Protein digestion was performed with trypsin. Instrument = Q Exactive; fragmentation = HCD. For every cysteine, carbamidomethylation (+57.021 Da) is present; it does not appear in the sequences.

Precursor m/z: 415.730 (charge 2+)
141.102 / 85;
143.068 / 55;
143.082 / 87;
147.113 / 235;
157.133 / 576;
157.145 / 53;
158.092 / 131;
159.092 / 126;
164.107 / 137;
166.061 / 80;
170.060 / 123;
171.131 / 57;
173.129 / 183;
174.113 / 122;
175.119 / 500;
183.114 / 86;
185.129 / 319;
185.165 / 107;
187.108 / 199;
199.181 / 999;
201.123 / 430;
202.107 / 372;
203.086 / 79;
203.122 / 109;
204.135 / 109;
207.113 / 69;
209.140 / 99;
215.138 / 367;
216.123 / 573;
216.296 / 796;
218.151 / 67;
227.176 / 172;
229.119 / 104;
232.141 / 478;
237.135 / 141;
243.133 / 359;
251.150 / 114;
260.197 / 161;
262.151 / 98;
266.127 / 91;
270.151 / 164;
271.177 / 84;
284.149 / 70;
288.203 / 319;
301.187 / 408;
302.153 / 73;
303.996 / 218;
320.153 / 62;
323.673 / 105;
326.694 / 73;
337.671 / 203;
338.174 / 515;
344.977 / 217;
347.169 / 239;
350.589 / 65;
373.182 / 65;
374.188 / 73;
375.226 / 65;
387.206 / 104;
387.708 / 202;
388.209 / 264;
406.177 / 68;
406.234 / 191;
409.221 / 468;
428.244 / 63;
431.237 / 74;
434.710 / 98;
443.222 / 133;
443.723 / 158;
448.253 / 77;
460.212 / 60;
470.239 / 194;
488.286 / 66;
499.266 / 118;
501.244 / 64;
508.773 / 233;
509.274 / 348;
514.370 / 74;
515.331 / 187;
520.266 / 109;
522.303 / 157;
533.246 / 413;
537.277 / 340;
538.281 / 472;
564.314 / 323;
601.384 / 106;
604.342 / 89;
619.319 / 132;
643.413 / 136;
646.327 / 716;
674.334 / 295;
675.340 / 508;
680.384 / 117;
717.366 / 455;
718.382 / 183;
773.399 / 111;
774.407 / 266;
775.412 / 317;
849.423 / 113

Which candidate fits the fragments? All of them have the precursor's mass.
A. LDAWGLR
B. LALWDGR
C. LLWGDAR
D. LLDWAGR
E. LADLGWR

Choose B, LALWDGR. Looking at matched b and y ions, we get 4 for A, 8 for B, 3 for C, 4 for D and 5 for E.

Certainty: 99%
Identified fragments: 175.119 -> y1 +R; 232.141 -> y2 +G; 347.169 -> y3 +D; 533.246 -> y4 +W; 646.327 -> y5 +L; 323.673 -> y5²⁺; 717.366 -> y6 +A; 185.129 -> b2 +LA; 158.092 -> y1-NH3; 157.133 -> a2; 159.092 -> immonium W